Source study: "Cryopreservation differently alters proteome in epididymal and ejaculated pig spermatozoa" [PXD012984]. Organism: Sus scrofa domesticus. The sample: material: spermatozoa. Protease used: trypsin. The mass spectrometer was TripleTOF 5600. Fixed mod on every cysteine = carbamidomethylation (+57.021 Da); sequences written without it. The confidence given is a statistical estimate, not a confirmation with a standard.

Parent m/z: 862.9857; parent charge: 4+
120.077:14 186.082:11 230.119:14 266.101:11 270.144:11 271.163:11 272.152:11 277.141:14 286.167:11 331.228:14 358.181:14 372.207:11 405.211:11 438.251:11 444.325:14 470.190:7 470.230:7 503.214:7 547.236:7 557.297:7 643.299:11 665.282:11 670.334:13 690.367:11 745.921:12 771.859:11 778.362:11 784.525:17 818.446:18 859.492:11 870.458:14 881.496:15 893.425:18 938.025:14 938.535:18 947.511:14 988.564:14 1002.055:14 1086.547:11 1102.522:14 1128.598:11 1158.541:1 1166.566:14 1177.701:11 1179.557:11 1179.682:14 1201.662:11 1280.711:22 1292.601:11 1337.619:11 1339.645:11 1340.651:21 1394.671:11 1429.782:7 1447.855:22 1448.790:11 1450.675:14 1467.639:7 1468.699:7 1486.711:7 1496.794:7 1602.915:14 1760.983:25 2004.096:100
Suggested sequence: EVVPRPRPGVTEATITGLEPATEYTIQVIALK
Certainty: 90%
Formula: C155H258N40O48 | Precursor error: +4.6 ppm | Intensity explained: 15% | Backbone bonds with an ion: 8 of 31 | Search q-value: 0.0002 | Observed mass: 3447.914 Da
Explained peaks: y3 at 331.228, y4 at 444.325, y7 at 784.525, b9 at 988.564, b19++ at 1002.055, y10 at 1177.701, y13-NH3 at 1429.782, b15 at 1602.915, b17 at 1760.983